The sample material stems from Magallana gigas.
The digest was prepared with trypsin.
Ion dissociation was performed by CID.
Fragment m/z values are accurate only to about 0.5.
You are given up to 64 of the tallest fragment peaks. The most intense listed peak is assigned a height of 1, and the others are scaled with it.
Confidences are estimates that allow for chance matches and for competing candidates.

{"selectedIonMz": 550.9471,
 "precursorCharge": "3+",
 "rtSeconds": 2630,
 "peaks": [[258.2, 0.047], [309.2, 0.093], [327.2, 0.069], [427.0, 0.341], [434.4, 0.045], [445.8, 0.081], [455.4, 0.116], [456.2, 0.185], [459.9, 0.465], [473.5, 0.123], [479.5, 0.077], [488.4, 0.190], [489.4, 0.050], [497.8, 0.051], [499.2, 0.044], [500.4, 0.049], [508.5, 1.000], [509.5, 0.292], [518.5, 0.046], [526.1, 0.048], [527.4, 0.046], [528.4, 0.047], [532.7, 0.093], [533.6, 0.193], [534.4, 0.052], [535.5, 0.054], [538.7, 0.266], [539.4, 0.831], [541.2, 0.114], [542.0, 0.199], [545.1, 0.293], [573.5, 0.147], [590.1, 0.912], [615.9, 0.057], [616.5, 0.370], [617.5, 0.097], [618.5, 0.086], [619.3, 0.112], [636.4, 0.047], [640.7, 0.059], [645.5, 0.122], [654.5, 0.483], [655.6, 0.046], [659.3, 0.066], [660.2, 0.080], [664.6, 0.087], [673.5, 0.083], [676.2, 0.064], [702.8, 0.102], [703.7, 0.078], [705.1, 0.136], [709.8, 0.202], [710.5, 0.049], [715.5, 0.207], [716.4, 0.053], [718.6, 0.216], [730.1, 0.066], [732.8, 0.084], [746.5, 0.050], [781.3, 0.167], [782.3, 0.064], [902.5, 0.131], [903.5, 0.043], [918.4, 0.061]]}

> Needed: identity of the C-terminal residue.
The residue is arginine (R).

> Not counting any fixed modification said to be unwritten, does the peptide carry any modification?
Negative.

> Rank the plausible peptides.
QSQEYYHVQSLIR (99%)

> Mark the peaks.
488.4 y(4); 616.5 y(5); 715.5 y(6); 427.0 y(7)++; 590.1 y(9)++; 654.5 y(10)++; 718.6 y(11)++; 636.4 b(5); 518.5 b(8)++; 645.5 y(10)-H2O++; 327.2 b(3)-NH3; 456.2 b(4)-NH3; 619.3 b(5)-NH3; 459.9 b(7)-H2O++; 573.5 b(9)-H2O++; 673.5 b(11)-H2O++; 473.5 b(4) or y(11)-H2O+++; 508.5 y(8)++ or y(12)+++; 545.1 prec-H2O+++; 489.4 y(4) 13C; 617.5 y(5) 13C; 716.4 y(6) 13C

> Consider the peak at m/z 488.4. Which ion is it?
m/z 488.4 is labelled y(4), which refers to the last 4 residues (SLIR), charge 1+.

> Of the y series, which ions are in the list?
y4, y5, y6, y7, y9, y10 and y11.

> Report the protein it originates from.
2-oxoglutarate dehydrogenase, mitochondrial (A0A8W8HM48), residues 98 to 110; the same sequence is also encoded elsewhere (other genes: 3).

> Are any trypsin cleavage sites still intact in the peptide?
Missed cleavages: none.